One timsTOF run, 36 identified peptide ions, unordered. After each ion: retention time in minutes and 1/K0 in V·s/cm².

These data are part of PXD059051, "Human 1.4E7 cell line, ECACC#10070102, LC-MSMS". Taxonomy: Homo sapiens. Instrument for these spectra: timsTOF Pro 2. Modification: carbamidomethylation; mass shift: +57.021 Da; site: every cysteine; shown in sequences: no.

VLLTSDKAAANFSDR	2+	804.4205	19.4	1.104
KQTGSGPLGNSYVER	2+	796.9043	13.4	1.002
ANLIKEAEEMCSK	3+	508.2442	26.3	0.771
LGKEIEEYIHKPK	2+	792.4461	18.2	1.082
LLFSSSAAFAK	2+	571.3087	29.7	0.865
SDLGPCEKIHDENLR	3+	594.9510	13.9	0.857
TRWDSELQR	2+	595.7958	14.6	0.882
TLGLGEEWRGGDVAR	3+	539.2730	24.8	0.817
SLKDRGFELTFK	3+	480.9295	25.0	0.773
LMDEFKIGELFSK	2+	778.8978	38.6	1.049
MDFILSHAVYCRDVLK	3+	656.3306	32.7	0.895
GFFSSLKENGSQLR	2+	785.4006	26.2	1.071
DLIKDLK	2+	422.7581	18.5	0.775
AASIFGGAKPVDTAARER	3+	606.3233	17.0	0.902
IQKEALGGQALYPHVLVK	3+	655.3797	25.6	0.931
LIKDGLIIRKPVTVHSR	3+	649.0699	15.7	0.887
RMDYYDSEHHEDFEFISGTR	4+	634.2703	25.7	0.872
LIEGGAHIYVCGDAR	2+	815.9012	19.4	1.085
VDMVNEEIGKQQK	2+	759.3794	14.3	1.022
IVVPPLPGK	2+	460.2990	27.4	0.770
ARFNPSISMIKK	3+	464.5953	18.9	0.775
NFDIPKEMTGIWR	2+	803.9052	35.7	1.031
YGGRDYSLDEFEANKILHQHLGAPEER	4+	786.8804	30.9	0.955
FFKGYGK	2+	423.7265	10.9	0.782
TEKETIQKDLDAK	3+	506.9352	10.3	0.782
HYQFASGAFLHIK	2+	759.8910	27.9	1.069
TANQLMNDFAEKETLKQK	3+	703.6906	24.3	0.926
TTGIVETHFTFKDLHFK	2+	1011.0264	31.2	1.222
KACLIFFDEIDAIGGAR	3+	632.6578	40.5	0.860
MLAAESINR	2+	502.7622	14.8	0.812
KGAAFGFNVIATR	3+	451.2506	29.2	0.776
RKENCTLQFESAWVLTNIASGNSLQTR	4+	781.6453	38.9	0.936
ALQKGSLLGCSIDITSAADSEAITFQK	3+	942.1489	35.8	1.163
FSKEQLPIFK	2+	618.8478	27.6	0.923
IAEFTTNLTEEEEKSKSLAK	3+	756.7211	23.9	0.980
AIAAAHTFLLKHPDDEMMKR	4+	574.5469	20.4	0.847